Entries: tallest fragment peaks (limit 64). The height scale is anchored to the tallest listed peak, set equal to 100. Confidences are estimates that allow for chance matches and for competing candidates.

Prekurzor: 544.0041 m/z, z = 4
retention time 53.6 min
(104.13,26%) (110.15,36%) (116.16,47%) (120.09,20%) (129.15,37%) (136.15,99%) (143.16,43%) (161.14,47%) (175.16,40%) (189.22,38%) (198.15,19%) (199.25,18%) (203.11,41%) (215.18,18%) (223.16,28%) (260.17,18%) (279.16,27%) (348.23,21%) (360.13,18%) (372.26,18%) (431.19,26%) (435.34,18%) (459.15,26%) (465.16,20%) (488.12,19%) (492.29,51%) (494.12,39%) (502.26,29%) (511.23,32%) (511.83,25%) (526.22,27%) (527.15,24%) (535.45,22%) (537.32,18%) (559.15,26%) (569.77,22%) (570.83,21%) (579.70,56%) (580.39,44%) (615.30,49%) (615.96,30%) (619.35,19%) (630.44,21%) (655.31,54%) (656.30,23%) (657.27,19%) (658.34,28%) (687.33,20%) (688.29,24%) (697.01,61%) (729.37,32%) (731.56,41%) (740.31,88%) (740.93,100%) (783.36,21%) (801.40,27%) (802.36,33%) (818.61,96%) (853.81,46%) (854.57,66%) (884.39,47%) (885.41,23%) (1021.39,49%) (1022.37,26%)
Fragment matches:
136.15: immonium Y
818.61: y14++
740.31: y12++
697.01: y11++
579.70: y9++
655.31: y5
492.29: y4
1021.39: y8
615.30: y10++
884.39: y7
161.14: a2
853.81: y15++
175.16: y1
494.12: y12+++
189.22: b2
110.15: immonium H
511.23: y8++
1022.37: y8 M+1
104.13: immonium M
885.41: y7 M+1
656.30: y5 M+1
569.77: y15+++
783.36: y6
120.09: immonium F
465.16: y11+++
435.34: y3
Peptide call: STMM[Oxidation]AGVSYAHHTQYGFLR (prob. 65%); else STM[Oxidation]MAGVSYAHHTQYGFLR (prob. 35%)
Neutral mass: 2171.987 Da

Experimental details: The analysed material came from Salmonella phage SPN3US. Sample conditions: material: cells; medium: M9CA medium with glucose. Digestion of the proteins employed trypsin. Instrument: Orbitrap Fusion Lumos. Expect fragment mass errors of up to 0.5 m/z.